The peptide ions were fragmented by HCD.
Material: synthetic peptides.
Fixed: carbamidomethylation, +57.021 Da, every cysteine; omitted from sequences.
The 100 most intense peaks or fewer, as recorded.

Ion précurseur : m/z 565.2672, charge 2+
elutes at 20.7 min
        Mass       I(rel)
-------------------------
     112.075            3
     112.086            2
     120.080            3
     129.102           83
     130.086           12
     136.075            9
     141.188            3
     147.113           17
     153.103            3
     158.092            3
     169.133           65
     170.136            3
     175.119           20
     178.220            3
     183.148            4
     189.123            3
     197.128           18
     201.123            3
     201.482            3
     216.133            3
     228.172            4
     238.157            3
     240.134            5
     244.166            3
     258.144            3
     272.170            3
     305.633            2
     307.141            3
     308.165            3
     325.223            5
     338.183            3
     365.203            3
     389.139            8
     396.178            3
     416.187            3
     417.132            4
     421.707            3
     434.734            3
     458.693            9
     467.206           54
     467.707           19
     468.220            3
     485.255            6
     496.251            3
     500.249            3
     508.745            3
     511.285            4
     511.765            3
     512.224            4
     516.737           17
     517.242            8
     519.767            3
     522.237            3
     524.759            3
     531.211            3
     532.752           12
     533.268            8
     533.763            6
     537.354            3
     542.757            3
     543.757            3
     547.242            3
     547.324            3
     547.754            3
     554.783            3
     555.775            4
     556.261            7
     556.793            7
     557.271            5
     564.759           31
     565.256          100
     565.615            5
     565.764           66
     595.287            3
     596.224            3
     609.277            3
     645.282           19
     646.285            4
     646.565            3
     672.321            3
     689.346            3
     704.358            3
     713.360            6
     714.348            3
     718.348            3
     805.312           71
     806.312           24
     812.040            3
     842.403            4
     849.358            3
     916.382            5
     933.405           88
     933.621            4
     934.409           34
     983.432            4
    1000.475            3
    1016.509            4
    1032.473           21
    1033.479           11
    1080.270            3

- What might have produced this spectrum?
  PVKCCFYR (prob. 99%)

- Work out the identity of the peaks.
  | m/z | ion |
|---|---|
| 112.086 | R-NH3 immonium |
| 120.080 | F immonium |
| 136.075 | Y immonium |
| 158.092 | y1-NH3 |
| 169.133 | a2 |
| 170.136 | a2 M+1 |
| 175.119 | y1 |
| 197.128 | b2 |
| 228.172 | int VK |
| 325.223 | b3 |
| 338.183 | y2 |
| 458.693 | y6-NH3^2+ |
| 467.206 | y6^2+ |
| 467.707 | y6^2+ M+1 |
| 485.255 | b4 |
| 516.737 | y7^2+ |
| 517.242 | y7^2+ M+1 |
| 556.261 | parent-H2O^2+ |
| 645.282 | b5 |
| 646.285 | b5 M+1 |
| 805.312 | y5 |
| 806.312 | y5 M+1 |
| 916.382 | y6-NH3 |
| 933.405 | y6 |
| 934.409 | y6 M+1 |
| 1032.473 | y7 |
| 1033.479 | y7 M+1 |

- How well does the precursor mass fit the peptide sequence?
  Expected m/z 565.2677; deviation -0.9 ppm.

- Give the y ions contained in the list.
  y1, y2, y5, y6 and y7.

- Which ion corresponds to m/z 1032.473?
  Peak m/z 1032.473 -> y7: the last 7 residues (VKCCFYR), charge 1+.